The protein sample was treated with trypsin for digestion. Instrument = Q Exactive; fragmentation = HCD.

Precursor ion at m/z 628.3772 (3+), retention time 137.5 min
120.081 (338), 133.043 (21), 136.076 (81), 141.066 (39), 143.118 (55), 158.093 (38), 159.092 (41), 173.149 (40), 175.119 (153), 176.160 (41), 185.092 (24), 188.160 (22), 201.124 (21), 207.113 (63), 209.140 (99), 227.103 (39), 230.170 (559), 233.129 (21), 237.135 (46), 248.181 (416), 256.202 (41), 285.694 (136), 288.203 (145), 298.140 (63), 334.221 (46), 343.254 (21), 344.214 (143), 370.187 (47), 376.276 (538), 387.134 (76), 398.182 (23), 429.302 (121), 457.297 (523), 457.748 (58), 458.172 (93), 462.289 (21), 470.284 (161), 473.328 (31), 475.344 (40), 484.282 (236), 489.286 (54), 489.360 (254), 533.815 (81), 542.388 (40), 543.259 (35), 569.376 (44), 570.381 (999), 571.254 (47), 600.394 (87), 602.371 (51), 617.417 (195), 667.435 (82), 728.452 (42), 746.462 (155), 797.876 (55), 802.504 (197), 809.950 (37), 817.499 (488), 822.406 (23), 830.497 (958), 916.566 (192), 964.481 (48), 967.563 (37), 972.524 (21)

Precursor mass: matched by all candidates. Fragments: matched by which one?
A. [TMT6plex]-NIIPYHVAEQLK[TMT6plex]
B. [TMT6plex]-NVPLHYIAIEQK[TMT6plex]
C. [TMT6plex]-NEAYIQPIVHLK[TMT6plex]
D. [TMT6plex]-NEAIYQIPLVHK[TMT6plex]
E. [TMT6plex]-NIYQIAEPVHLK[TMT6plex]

Select A ([TMT6plex]-NIIPYHVAEQLK[TMT6plex]). Matching the b and y ions to the spectrum gives 14 for A, 5 for B, 3 for C, 2 for D and 4 for E.

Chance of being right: 99%
Peak annotations: 136.076 -> Imm-Y; 209.140 -> internal HV-CO; 230.170 -> cleaved tag; 237.135 -> internal HV; 344.214 -> b1; 376.276 -> y1; 398.182 -> internal PYH; 429.302 -> a2; 457.297 -> b2; 484.282 -> b6^2+; 489.360 -> y2; 533.815 -> b7^2+; 542.388 -> a3; 570.381 -> b3; 600.394 -> y3-NH3; 617.417 -> y3; 667.435 -> b4; 728.452 -> y4-H2O; 746.462 -> y4; 802.504 -> a5; 817.499 -> y5; 830.497 -> b5; 916.566 -> y6; 967.563 -> b6